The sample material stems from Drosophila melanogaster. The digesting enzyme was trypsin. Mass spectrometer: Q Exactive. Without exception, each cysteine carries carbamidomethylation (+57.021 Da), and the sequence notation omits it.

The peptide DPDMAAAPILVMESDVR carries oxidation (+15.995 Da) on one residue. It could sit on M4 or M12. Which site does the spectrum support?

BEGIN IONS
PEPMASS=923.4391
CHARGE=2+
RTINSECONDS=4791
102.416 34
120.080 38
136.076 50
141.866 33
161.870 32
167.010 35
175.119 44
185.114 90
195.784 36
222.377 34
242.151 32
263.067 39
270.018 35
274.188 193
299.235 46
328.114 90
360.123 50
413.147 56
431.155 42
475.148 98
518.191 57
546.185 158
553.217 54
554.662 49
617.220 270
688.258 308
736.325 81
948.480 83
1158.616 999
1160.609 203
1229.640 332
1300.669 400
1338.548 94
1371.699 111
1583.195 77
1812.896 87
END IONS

With the modification on M4 there is a fit to y10 at 1158.616, y11 at 1229.640 and y12 at 1300.669; with it on M12 there is not. The modification is assigned to M4: DPDM[Oxidation]AAAPILVMESDVR.

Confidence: firm
Annotated peaks:
1158.616 y10
1300.669 y12
1229.640 y11
688.258 b7
617.220 b6
274.188 y2
546.185 b5
475.148 b4
328.114 b3
948.480 y8
736.325 y6
518.191 a5
360.123 int(PDM[Oxidation])
175.119 y1
431.155 int(PDM[Oxidation]A)
263.067 int(DM[Oxidation])